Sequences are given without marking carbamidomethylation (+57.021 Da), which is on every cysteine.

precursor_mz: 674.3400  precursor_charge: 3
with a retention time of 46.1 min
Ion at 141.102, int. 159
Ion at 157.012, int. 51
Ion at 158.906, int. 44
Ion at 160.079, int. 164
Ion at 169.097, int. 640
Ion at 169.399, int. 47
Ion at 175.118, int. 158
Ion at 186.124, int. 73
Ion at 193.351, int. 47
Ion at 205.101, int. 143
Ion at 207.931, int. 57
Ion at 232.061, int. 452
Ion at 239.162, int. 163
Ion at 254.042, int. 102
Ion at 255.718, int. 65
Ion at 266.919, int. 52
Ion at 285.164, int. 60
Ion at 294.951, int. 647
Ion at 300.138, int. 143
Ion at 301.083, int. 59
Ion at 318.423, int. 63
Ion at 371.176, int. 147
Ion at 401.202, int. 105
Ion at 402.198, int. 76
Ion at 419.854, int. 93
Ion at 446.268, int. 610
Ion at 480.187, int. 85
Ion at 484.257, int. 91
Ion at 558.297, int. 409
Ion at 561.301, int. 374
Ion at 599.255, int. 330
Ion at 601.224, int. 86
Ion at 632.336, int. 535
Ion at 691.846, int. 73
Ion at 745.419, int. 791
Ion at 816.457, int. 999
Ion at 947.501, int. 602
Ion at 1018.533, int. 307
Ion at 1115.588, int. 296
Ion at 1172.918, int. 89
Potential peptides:
* (+42.01)-VIFNSAMTPAMALADSAIR - high
Mods: acetylation on the N-terminus
Molecular formula: C88H145N23O27S2
Error: -6.9 ppm
Matched intensity: 66%
Protein: Insulin receptor substrate 4 (IRS4, O14654)
Location: 1019-1037
Organism: Homo sapiens
Order not fixed by the main ion series: V1-T8, S16-I18
Peak identities: 816.457 = y(8) | 745.419 = y(7) | 169.097 = int PA | 446.268 = y(4) | 947.501 = y(9) | 632.336 = y(6) | 558.297 = y(11)(2+) | 561.301 = y(5) | 1018.533 = y(10) | 1115.588 = y(11) | 141.102 = int PA-CO | 175.118 = y(1) | 371.176 = int PAMA | 300.138 = int PAM | 484.257 = int PAMAL

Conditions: Taxon: Homo sapiens. Ion dissociation was performed by HCD.